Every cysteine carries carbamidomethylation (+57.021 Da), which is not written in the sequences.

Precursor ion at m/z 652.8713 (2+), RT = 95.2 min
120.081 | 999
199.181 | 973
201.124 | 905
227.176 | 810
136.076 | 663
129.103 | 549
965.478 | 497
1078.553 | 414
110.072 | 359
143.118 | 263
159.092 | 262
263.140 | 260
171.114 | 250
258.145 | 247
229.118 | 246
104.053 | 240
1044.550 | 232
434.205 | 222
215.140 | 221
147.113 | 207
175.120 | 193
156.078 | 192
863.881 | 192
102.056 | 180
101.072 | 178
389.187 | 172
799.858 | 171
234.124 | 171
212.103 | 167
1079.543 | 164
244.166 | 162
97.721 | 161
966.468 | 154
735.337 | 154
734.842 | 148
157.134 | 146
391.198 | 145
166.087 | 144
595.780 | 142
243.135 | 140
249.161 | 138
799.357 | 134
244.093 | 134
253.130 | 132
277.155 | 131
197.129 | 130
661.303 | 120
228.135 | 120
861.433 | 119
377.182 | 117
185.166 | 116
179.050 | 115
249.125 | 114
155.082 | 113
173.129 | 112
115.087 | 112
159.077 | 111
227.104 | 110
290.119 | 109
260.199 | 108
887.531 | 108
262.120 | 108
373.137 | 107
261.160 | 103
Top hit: ILLGANDFSNIK
Estimated confidence: tentative
Precursor neutral mass: 1303.728 Da
Assignments: 120.081 F immonium | 129.103 y1-H2O | 147.113 y1 | 199.181 a2 | 227.176 b2 | 260.199 y2 | 965.478 y9 | 1078.553 y10

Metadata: The sample under study is from Nematostella vectensis. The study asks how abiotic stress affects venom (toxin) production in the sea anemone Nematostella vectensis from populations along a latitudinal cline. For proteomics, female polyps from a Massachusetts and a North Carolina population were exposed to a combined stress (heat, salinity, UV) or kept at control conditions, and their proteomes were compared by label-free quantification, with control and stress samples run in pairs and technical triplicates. Sample conditions: material: whole polyps (3 females pooled); strain: North Carolina population; treatment: control (20 °C, normal conditions). Protein digestion was performed with trypsin. How were the spectra acquired? On Q Exactive, using HCD.